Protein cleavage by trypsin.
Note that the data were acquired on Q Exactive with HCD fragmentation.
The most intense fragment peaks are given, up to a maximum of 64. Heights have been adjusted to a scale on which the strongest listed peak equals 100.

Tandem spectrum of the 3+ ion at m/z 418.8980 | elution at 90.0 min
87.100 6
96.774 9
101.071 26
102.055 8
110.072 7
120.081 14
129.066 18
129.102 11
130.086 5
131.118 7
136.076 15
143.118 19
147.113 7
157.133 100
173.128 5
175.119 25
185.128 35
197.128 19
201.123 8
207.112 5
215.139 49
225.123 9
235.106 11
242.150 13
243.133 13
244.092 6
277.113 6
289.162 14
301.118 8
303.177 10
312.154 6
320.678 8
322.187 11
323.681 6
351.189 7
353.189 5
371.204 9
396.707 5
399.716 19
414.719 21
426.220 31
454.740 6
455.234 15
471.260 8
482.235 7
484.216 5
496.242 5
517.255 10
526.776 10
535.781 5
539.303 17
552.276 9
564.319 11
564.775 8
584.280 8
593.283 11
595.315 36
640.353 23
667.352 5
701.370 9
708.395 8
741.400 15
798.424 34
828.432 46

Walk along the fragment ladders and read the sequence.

The precursor, m/z 418.8980 with charge state 3+, has neutral mass 1253.672 Da.

For the y series, read from the C-terminus and start from water plus a proton (19.018):
y1 175.119: +156.101 = R
y2 289.162: +114.043 = N
y3 426.220: +137.058 = H
y4 539.303: +113.083 = L/I
y5 640.353: +101.050 = T
y6 741.400: +101.047 = T
y7 828.432: +87.032 = S
From the end of the y ladder to the whole peptide (MH+): 426.25 = an open gap

Result: [gap 426.25]STTLHNR, incomplete where a mass is shown. Leu and Ile weigh the same, so both are written L.

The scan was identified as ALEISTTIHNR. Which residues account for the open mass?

- ALEI: calculated 426.248, observed 426.25
Its calculated mass is 1253.673 Da, and the precursor gives 1253.672.

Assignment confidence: 99%
Assigned peaks:
157.133 → a(2)
215.139 → int(TI)
828.432 → y(7)
185.128 → b(2)
426.220 → y(3)
175.119 → y(1)
640.353 → y(5)
414.719 → y(7)++
197.128 → int(TI-H2O)
539.303 → y(4)
741.400 → y(6)
289.162 → y(2)
243.133 → int(LE)
526.776 → y(9)-H2O++
371.204 → y(6)++
225.123 → int(LE-H2O)
471.260 → y(8)++
102.055 → immonium E
320.678 → y(5)++
201.123 → int(IS)
110.072 → immonium H
535.781 → y(9)++
173.128 → int(IS-CO)